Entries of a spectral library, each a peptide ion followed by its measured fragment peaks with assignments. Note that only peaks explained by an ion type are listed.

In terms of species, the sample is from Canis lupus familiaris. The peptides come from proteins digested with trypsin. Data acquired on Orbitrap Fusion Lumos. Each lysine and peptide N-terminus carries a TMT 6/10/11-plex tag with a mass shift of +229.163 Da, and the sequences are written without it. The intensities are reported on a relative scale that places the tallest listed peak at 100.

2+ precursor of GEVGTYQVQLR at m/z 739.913
1191.620 / 21 [b9+];
964.502 / 100 [b7+];
936.499 / 13 [a7+];
907.499 / 10 [y7+];
836.436 / 41 [b6+];
818.428 / 7 [b6-H2O+];
808.439 / 11 [a6+];
806.451 / 10 [y6+];
673.372 / 56 [b5+];
655.362 / 23 [b5-H2O+];
645.377 / 12 [a5+];
643.390 / 5 [y5+];
572.324 / 12 [b4+];
515.302 / 20 [b3+];
498.301 / 5 [y4-NH3+];
487.308 / 11 [a3+];
416.263 / 7 [y3+];
416.234 / 51 [b2+];
399.236 / 7 [y3-NH3+];
388.239 / 30 [a2+];
292.129 / 13 [internal YQ];
287.191 / 16 [b1+];
271.176 / 12 [y2-NH3+];
259.197 / 6 [a1+];
230.170 / 49 [intact tag];
175.118 / 56 [y1+];
158.092 / 12 [y1-NH3+];
136.076 / 18 [imm(Y)];
101.071 / 6 [imm(Q)]
Conf.: near certain

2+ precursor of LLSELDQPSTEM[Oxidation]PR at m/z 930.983
1454.715 / 17 [y13-CH4SO+];
1341.624 / 14 [y12-CH4SO+];
1125.547 / 7 [y10-CH4SO+];
1028.581 / 27 [b7+];
1012.468 / 7 [y9-CH4SO+];
900.524 / 41 [b6+];
898.984 / 100 [precursor-CH4SO++];
897.442 / 52 [y8-CH4SO+];
769.385 / 15 [y7-CH4SO+];
672.413 / 21 [b4+];
456.337 / 15 [b2+];
355.209 / 8 [y3-CH4SO+];
343.254 / 29 [b1+];
315.259 / 19 [a1+];
272.172 / 10 [y2+];
255.145 / 9 [y2-NH3+];
230.170 / 42 [intact tag];
175.119 / 5 [y1+]
Conf.: near certain

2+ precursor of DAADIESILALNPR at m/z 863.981
1382.754 / 57 [y13+];
1311.727 / 26 [y12+];
1240.699 / 32 [y11+];
1157.631 / 42 [b9+];
1125.665 / 100 [y10+];
1044.539 / 31 [b8+];
1026.542 / 21 [b8-H2O+];
1012.581 / 28 [y9+];
931.456 / 55 [b7+];
913.446 / 29 [b7-H2O+];
883.539 / 43 [y8+];
844.423 / 61 [b6+];
715.381 / 30 [b5+];
602.298 / 92 [b4+];
487.272 / 21 [b3+];
416.235 / 28 [b2+];
388.239 / 31 [a2+];
369.188 / 30 [y3-NH3+];
345.198 / 54 [b1+];
272.172 / 44 [y2+];
255.145 / 39 [y2-NH3+];
230.170 / 47 [intact tag];
175.118 / 23 [y1+]
Conf.: near certain